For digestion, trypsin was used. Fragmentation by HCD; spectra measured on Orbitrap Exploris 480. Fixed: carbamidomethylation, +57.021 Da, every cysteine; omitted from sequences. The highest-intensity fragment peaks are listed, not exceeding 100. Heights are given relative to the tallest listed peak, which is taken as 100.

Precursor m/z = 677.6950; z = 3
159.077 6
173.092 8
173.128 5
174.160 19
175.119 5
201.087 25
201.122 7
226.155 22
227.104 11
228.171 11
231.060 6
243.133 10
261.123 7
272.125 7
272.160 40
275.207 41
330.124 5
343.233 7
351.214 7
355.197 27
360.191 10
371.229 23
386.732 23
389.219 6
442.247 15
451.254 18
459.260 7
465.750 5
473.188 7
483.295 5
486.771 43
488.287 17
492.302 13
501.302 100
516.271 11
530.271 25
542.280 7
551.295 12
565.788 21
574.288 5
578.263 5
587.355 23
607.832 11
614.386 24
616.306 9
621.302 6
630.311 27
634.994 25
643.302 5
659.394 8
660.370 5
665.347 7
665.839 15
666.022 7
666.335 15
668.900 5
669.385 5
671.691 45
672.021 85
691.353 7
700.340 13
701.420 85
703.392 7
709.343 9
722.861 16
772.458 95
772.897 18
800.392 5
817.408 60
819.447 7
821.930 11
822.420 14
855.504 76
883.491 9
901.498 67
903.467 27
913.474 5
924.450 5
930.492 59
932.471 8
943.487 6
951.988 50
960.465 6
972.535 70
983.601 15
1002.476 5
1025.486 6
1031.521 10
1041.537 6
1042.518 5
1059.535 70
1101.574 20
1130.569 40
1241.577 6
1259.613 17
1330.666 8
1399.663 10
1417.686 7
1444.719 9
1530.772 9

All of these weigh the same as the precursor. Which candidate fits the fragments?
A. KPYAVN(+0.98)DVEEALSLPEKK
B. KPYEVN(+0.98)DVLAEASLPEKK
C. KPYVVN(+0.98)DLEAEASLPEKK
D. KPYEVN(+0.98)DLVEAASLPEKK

Choice C (KPYVVN(+0.98)DLEAEASLPEKK).

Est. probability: 0.95
Peaks accounted for:
275.207,y(2)
501.302,y(4)
614.386,y(5)
701.420,y(6)
351.214,y(6)++
772.458,y(7)
386.732,y(7)++
901.498,y(8)
451.254,y(8)++
972.535,y(9)
486.771,y(9)++
1101.574,y(10)
551.295,y(10)++
607.832,y(11)++
665.347,y(12)++
1444.719,y(13)
722.861,y(13)++
821.930,y(15)++
903.467,y(16)++
951.988,y(17)++
634.994,y(17)+++
226.155,b(2)
389.219,b(3)
488.287,b(4)
587.355,b(5)
817.408,b(7)
930.492,b(8)
465.750,b(8)++
1059.535,b(9)
530.271,b(9)++
1130.569,b(10)
565.788,b(10)++
1259.613,b(11)
630.311,b(11)++
1417.686,b(13)
709.343,b(13)++
1530.772,b(14)
483.295,y(4)-H2O
883.491,y(8)-H2O
442.247,y(8)-H2O++
913.474,b(8)-NH3
1042.518,b(9)-NH3
621.302,b(11)-H2O++
1399.663,b(13)-H2O
700.340,b(13)-H2O++
671.691,precursor-H2O+++
672.021,precursor-NH3+++
159.077,AS internal
173.092,EA-CO internal
173.128,SL-CO internal
201.087,EA internal
201.122,SL internal
227.104,PE internal
231.060,N(+0.98)D internal
243.133,LE internal
261.123,PY internal
272.125,AEA internal
272.160,ASL internal
355.197,PEK internal
360.191,PYV internal
459.260,PYVV internal
473.188,N(+0.98)DLE internal
574.288,PYVVN(+0.98) internal